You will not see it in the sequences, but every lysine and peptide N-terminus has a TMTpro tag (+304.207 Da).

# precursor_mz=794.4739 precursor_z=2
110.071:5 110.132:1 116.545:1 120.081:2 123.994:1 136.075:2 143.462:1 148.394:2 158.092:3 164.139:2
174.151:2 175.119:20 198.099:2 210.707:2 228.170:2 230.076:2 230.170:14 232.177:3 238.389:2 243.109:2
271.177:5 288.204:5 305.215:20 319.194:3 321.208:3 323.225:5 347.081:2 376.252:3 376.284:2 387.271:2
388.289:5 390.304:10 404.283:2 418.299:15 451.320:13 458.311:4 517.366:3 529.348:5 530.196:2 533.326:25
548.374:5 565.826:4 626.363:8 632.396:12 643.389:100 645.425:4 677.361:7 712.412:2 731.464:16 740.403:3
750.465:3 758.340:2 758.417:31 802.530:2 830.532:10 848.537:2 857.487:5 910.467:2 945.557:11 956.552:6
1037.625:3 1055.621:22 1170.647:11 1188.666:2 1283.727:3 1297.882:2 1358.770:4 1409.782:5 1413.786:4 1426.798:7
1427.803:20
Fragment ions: 175.119 (y(1)) | 288.204 (y(2)) | 458.311 (y(4)) | 529.348 (y(5)) | 643.389 (y(6)) | 758.417 (y(7)) | 857.487 (y(8)) | 956.552 (y(9)) | 1055.621 (y(10)) | 1170.647 (y(11)) | 418.299 (b(1)) | 533.326 (b(2)) | 632.396 (b(3)) | 731.464 (b(4)) | 830.532 (b(5)) | 945.557 (b(6)) | 158.092 (y(1)-NH3) | 271.177 (y(2)-NH3) | 626.363 (y(6)-NH3) | 1283.727 (b(10)-NH3) | 390.304 (a(1)) | 230.076 (internal N(deam)N) | 243.109 (internal NAG) | 305.215 (cleaved tag)
Peptide: IDVVVN(deam)NAGILR [secure]
Mods: deamidation on N6; Chemical formula: C64[13C]7H123N17[15N]2O21; Calculated monoisotopic mass: 1586.9316 Da; Precursor error: +1.0 ppm; Cleavages seen: 10 of 11; Protein match: Peroxisomal multifunctional enzyme type 2 (Hsd17b4, P51660); Location: 93-104; Taxon: Mus musculus; Observed mass: 1586.933 Da

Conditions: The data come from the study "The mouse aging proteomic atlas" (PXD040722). Sample from Mus musculus. Sample details: strain: C57BL/6J; genotype: wild type; mixed in run: ages 6, 15, 24 and 30 months. The enzyme used for digestion was trypsin. The instrument was Orbitrap Fusion Lumos.